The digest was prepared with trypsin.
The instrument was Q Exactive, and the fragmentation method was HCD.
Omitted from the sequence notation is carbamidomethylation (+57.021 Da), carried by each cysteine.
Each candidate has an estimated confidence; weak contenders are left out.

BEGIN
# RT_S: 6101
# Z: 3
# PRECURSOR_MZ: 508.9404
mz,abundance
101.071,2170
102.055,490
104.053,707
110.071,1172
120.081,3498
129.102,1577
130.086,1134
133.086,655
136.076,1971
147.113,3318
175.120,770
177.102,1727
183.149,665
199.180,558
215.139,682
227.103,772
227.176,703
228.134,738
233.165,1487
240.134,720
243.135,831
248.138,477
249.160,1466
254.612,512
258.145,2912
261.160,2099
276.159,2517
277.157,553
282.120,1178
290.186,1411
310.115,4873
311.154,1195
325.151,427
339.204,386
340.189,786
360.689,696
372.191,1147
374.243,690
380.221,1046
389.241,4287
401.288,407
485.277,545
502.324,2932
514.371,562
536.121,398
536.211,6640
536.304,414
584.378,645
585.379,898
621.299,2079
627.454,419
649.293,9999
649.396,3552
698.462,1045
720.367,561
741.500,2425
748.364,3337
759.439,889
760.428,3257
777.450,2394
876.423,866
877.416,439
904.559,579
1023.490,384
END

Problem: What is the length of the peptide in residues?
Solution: Peptide length = 13 residues.

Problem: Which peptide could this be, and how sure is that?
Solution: N(+0.98)GHPEIVQFLLEK
Match probability: 0.95

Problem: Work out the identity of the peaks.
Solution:
y1 147.113
y2 276.159
y3 389.241
y4 502.324
y5 649.396
y6 777.450
b3 310.115
b5 536.211
b6 649.293
b6++ 325.151
b7 748.364
b8 876.423
b9 1023.490
y1-H2O 129.102
y1-NH3 130.086
y2-H2O 258.145
y6-H2O 759.439
y6-NH3 760.428
y6-H2O++ 380.221
a3 282.120
a6 621.299
a7 720.367
LL-CO internal 199.180
EI-CO internal 215.139
PE internal 227.103
LL internal 227.176
VQ internal 228.134
FL-CO internal 233.165
EI internal 243.135
FL internal 261.160
PEI internal 340.189
FLL internal 374.243
imm Q 101.071
imm E 102.055
imm H 110.071
imm F 120.081